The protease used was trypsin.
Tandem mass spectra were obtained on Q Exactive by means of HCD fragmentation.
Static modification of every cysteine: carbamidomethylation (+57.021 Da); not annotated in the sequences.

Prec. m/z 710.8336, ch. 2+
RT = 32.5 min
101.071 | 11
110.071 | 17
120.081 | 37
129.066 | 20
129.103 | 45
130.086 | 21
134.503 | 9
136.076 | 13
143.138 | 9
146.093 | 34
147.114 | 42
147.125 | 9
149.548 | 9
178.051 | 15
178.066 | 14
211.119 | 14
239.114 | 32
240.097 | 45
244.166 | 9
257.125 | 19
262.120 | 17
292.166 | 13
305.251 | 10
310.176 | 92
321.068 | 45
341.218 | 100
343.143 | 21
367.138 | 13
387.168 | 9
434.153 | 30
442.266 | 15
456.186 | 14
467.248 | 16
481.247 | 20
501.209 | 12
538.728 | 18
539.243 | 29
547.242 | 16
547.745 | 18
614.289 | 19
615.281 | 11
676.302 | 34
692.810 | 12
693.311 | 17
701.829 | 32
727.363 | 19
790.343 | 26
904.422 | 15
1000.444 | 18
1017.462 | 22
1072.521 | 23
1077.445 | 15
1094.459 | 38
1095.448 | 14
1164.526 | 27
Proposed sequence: QQFNLNHNDYK [confident, 99%]
Molecular formula: C62H89N19O20
Calculated mass: 1419.6531 Da
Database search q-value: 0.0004
Annotation: y1 (147.114), y2 (310.176), y4 (539.243), y5 (676.302), y6 (790.343), y8 (1017.462), y9 (1164.526), b2 (257.125), y1-H2O (129.103), y1-NH3 (130.086), y2-H2O (292.166), y8-NH3 (1000.444), b2-H2O (239.114), b2-NH3 (240.097), b3-NH3 (387.168), b4-NH3 (501.209), b5-NH3 (614.289), b6-H2O (727.363), b9-NH3 (1094.459), b9-H2O(2+) (547.242), b9-NH3(2+) (547.745), a1 (101.071), precursor-H2O(2+) (701.829), Imm-H (110.071), Imm-F (120.081), Imm-Y (136.076)